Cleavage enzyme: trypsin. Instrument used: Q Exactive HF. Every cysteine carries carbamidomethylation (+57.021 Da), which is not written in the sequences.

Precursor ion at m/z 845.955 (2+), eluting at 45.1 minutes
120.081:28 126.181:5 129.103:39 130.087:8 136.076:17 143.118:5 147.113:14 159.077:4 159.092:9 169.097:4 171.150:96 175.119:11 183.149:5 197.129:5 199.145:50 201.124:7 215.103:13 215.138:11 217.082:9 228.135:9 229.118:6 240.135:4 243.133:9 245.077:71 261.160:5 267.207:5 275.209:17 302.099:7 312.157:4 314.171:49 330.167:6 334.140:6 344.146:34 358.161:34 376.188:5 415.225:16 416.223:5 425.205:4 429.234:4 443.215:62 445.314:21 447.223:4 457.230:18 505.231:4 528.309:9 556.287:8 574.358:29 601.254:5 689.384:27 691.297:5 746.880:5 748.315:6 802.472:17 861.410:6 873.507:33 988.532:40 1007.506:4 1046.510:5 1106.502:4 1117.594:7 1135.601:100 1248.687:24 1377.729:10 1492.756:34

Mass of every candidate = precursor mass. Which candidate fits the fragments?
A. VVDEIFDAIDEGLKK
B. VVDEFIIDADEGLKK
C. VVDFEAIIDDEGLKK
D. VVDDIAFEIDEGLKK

It is A, VVDEIFDAIDEGLKK.

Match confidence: 0.99
Labelled peaks:
m/z 1135.601: y10
m/z 171.150: a2
m/z 245.077: internal DE
m/z 443.215: b4
m/z 199.145: b2
m/z 314.171: b3
m/z 988.532: y9
m/z 129.103: y1-H2O
m/z 358.161: internal DEI
m/z 1492.756: y13
m/z 344.146: internal VDE
m/z 873.507: y8
m/z 574.358: y5
m/z 120.081: F immonium
m/z 689.384: y6
m/z 1248.687: y11
m/z 445.314: y4
m/z 457.230: internal VDEI
m/z 275.209: y2
m/z 802.472: y7
m/z 147.113: y1
m/z 215.103: internal VD
m/z 215.138: internal EI-CO
m/z 1377.729: y12
m/z 217.082: internal DE-CO
m/z 243.133: internal EI
m/z 130.087: y1-NH3
m/z 201.124: internal ID-CO
m/z 302.099: internal DEG
m/z 1117.594: y10-H2O
m/z 334.140: internal FDA
m/z 229.118: internal ID
m/z 746.880: y13++
m/z 261.160: internal IF
m/z 376.188: internal IFD
m/z 505.231: internal DEIF
m/z 447.223: internal IFDA
m/z 425.205: b4-H2O